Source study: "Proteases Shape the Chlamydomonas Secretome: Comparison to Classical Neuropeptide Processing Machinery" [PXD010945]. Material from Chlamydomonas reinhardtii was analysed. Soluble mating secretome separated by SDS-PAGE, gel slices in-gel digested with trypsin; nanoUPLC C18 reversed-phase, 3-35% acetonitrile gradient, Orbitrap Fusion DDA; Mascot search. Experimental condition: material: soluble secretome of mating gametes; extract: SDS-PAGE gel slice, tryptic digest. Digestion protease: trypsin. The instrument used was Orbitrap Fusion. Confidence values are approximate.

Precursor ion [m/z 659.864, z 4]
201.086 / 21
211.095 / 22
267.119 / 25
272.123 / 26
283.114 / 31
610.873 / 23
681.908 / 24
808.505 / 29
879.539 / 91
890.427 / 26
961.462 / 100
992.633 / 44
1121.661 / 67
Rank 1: VKDIEM(+15.99)SAALAEAAVELAAAHAVLVK (prob. 90%)
Share of listed intensity explained: 85%
Bonds covered: 8 of 25
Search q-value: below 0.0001
Species: Chlamydomonas reinhardtii
Neutral mass: 2635.427 Da
Order taken from the database: V1-A8, L10-E12, A19-K26
Peak annotations: 961.462 -> b9, 879.539 -> y9, 1121.661 -> y11, 992.633 -> y10, 808.505 -> y8, 890.427 -> b8, 272.123 -> AEA internal, 681.908 -> y14++, 610.873 -> y12++, 201.086 -> AE internal